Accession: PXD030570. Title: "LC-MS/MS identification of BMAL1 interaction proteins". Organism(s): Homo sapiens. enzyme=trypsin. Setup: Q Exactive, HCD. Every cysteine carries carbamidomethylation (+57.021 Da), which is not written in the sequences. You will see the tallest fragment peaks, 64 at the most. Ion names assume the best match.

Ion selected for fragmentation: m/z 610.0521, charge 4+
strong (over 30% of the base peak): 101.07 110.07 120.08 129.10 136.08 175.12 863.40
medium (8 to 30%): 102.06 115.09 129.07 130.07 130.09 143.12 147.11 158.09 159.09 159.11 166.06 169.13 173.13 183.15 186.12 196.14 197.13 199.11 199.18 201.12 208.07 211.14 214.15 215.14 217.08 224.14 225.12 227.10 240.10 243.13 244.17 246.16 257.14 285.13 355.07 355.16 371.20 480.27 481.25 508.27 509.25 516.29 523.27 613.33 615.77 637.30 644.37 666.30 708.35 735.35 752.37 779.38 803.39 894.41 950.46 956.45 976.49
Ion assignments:
175.12	y1+
246.16	y2+
523.27	y4+
637.30	y5+
708.35	y6+
779.38	y7+
894.41	y8+
615.77	y11++
666.30	y12++
956.45	y17++
752.37	b6+
158.09	y1-NH3+
224.14	b2-H2O+
225.12	b2-NH3+
371.20	b3-H2O+
508.27	b4-H2O+
509.25	b4-NH3+
735.35	b6-NH3+
863.40	b7-NH3+
976.49	b8-NH3+
101.07	a1+
214.15	a2+
186.12	int GK
197.13	int IT-H2O
199.11	int PE-CO
215.14	int IT
227.10	int PE
257.14	int FH-CO
285.13	int FH
355.16	int PEQ
102.06	imm E
110.07	imm H
120.08	imm F
136.08	imm Y
Likeliest peptide: QLFHPEQLITGKEDAANNYAR + a sodium ion in place of a proton (+21.982 Da) (site open) (0.90)
Measured neutral mass: 2436.179 Da